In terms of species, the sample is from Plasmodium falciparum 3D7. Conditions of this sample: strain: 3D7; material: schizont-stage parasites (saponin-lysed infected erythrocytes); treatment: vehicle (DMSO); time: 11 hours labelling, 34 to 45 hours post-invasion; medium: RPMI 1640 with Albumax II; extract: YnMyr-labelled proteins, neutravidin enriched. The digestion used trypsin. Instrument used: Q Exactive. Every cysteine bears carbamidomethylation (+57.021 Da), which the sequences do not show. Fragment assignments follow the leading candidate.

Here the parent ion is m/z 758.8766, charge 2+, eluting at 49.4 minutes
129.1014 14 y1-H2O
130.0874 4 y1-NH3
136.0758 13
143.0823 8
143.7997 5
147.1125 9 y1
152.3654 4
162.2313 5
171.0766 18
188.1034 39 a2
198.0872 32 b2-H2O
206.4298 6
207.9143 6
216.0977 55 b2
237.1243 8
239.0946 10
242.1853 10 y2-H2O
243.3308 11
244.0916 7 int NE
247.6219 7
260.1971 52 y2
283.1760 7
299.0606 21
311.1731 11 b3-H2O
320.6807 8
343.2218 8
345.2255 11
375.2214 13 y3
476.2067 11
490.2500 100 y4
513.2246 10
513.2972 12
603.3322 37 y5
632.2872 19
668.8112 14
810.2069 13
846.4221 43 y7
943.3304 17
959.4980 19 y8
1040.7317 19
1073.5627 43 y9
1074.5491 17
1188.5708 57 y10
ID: NTIDNINEIN[Deamidated]DIK (99%)
Mods: deamidation on N10; Elemental formula: C63H105N17O26; Precursor mass error: -2.0 ppm; Intensity explained: 66%; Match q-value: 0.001; From protein: Rhomboid-like protease (PF3D7_0506900, Q8I433); Protein positions: 265-277; Species: Plasmodium falciparum; Precursor neutral mass: 1515.739 Da